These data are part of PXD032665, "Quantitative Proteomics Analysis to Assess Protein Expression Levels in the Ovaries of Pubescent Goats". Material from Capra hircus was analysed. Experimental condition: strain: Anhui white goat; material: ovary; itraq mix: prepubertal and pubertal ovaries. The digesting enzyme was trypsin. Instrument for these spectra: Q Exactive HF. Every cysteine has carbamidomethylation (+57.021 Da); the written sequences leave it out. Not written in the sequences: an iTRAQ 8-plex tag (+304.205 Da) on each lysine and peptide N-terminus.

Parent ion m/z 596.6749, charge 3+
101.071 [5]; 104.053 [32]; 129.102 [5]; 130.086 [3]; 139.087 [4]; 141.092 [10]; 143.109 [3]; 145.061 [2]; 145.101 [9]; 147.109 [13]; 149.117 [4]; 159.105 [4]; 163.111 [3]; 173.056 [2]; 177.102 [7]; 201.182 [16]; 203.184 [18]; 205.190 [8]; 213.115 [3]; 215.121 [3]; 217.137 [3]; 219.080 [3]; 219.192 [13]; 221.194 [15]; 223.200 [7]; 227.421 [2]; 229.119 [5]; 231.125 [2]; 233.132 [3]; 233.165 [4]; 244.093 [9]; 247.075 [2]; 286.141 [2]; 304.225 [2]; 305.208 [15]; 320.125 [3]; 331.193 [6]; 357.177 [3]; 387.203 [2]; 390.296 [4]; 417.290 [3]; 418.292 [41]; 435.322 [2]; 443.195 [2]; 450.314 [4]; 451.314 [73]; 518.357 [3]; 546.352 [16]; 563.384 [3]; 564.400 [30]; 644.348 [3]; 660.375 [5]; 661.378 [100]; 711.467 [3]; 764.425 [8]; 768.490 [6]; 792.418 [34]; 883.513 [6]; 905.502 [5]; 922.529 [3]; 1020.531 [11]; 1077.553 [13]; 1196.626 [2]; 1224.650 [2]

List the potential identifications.
LQDMLDGFIK
Reliability: secure

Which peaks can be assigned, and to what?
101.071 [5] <immonium Q>; 104.053 [32] <immonium M>; 129.102 [5] <unassigned>; 130.086 [3] <unassigned>; 139.087 [4] <unassigned>; 141.092 [10] <unassigned>; 143.109 [3] <unassigned>; 145.061 [2] <int(DG-CO)>; 145.101 [9] <unassigned>; 147.109 [13] <unassigned>; 149.117 [4] <unassigned>; 159.105 [4] <unassigned>; 163.111 [3] <unassigned>; 173.056 [2] <int(DG)>; 177.102 [7] <unassigned>; 201.182 [16] <unassigned>; 203.184 [18] <unassigned>; 205.190 [8] <unassigned>; 213.115 [3] <unassigned>; 215.121 [3] <unassigned>; 217.137 [3] <unassigned>; 219.080 [3] <int(DM-CO)>; 219.192 [13] <unassigned>; 221.194 [15] <unassigned>; 223.200 [7] <unassigned>; 227.421 [2] <unassigned>; 229.119 [5] <int(LD)>; 231.125 [2] <unassigned>; 233.132 [3] <unassigned>; 233.165 [4] <unassigned>; 244.093 [9] <int(QD)>; 247.075 [2] <int(DM)>; 286.141 [2] <unassigned>; 304.225 [2] <unassigned>; 305.208 [15] <unassigned>; 320.125 [3] <int(DGF)>; 331.193 [6] <unassigned>; 357.177 [3] <unassigned>; 387.203 [2] <unassigned>; 390.296 [4] <a_1+>; 417.290 [3] <unassigned>; 418.292 [41] <b_1+>; 435.322 [2] <unassigned>; 443.195 [2] <unassigned>; 450.314 [4] <unassigned>; 451.314 [73] <y_1+>; 518.357 [3] <a_2+>; 546.352 [16] <b_2+>; 563.384 [3] <unassigned>; 564.400 [30] <y_2+>; 644.348 [3] <b_3-NH3+>; 660.375 [5] <unassigned>; 661.378 [100] <b_3+>; 711.467 [3] <y_3+>; 764.425 [8] <a_4+>; 768.490 [6] <y_4+>; 792.418 [34] <b_4+>; 883.513 [6] <y_5+>; 905.502 [5] <b_5+>; 922.529 [3] <unassigned>; 1020.531 [11] <b_6+>; 1077.553 [13] <b_7+>; 1196.626 [2] <unassigned>; 1224.650 [2] <y_8-H2O+>

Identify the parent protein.
Eukaryotic translation initiation factor 5 (EIF5, A0A452FHV2), residues 85 to 94; the same sequence is also encoded elsewhere (other genes: 1).

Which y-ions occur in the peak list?
y1, y2, y3, y4 and y5.

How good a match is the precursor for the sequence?
Calculation gives m/z 596.6777, hence an error of -4.7 ppm.

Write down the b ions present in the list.
b1, b2, b3, b4, b5, b6 and b7.